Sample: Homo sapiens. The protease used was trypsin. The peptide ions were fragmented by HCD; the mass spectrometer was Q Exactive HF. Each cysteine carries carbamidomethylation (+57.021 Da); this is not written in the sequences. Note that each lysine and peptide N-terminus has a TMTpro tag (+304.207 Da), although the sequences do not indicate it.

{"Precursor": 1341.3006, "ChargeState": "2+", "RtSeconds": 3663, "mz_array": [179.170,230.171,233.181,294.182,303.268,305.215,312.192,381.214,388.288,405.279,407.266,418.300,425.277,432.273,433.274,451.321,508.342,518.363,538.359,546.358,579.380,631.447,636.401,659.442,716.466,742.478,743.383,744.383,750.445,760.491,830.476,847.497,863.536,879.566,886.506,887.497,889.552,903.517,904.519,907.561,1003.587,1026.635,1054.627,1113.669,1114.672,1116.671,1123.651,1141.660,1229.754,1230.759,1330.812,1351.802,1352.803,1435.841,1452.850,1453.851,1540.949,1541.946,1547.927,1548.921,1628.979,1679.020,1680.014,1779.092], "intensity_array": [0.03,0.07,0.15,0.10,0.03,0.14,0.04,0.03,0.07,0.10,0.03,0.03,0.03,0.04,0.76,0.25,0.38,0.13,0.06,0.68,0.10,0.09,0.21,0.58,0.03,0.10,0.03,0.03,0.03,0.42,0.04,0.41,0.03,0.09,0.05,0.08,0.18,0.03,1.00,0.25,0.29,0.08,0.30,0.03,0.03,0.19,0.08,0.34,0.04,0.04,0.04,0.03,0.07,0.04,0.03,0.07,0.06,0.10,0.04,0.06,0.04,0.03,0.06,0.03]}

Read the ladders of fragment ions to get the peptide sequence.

The precursor at m/z 1341.3006 with charge 2+ has a neutral mass of 2680.587 Da.

The y ladder begins at 19.018 (water plus a proton) and is read from the C-terminus:
y1 451.321: +432.303 = K(+304.21)
y2 508.342: +57.021 = G
y3 579.380: +71.038 = A
y4 636.401: +57.021 = G
y5 750.445: +114.044 = N
y6 847.497: +97.052 = P
y7 904.519: +57.022 = G
y8 1003.587: +99.068 = V
y9 1116.671: +113.084 = L/I
y10 1229.754: +113.083 = L/I
y11 1330.812: +101.058 = T
y13 1540.949: +210.137 = a gap (could be L/I + P, in either order)
Step from the final y ion to the whole peptide (MH+): 1140.64 = a stretch that the mass alone does not identify

b series (read from the N-terminus; start 1.007, a proton):
b1 433.274: +432.267 = Q with the terminal +304.21
b2 546.358: +113.084 = L/I
b3 659.442: +113.084 = L/I
b4 760.491: +101.049 = T
b5 907.561: +147.070 = F
b6 1054.627: +147.066 = F
b7 1141.660: +87.033 = S
b9 1351.802: +210.142 = a gap (could be L/I + P, in either order)
b10 1452.850: +101.048 = T
b12 1679.020: +226.170 = tentatively L/I + L/I

These singly charged ions give only part of the sequence: QLLTFFS<gap 210.142>TLLVGPNGAGK. Leu and Ile weigh the same, so both are written L.

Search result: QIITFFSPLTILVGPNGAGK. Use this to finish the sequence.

- PL: calculated 210.137, observed 210.142
Calculated mass 2680.581 Da; observed 2680.587 Da.

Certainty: 99%
Assignments:
451.321 y1 +K
508.342 y2 +G
579.380 y3 +A
636.401 y4 +G
750.445 y5 +N
847.497 y6 +P
904.519 y7 +G
1003.587 y8 +V
1116.671 y9 +L
1229.754 y10 +I
1330.812 y11 +T
1540.949 y13 +PL
433.274 b1 +Q
546.358 b2 +I
659.442 b3 +I
760.491 b4 +T
907.561 b5 +F
1054.627 b6 +F
1141.660 b7 +S
1351.802 b9 +PL
1452.850 b10 +T
1679.020 b12 +IL
830.476 y6-17
887.497 y7-17
742.478 b4-18
889.552 b5-18
1123.651 b7-18
1547.927 b11-18
405.279 a1
518.363 a2
631.447 a3
879.566 a5
1026.635 a6
1113.669 a7
294.182 internal-PLT-18
312.192 internal-PLT
425.277 internal-PLTI
538.359 internal-PLTIL
305.215 whole tag
1114.672 a7 isotope
1230.759 y10 isotope
1541.946 y13 isotope
1548.921 b11-18 isotope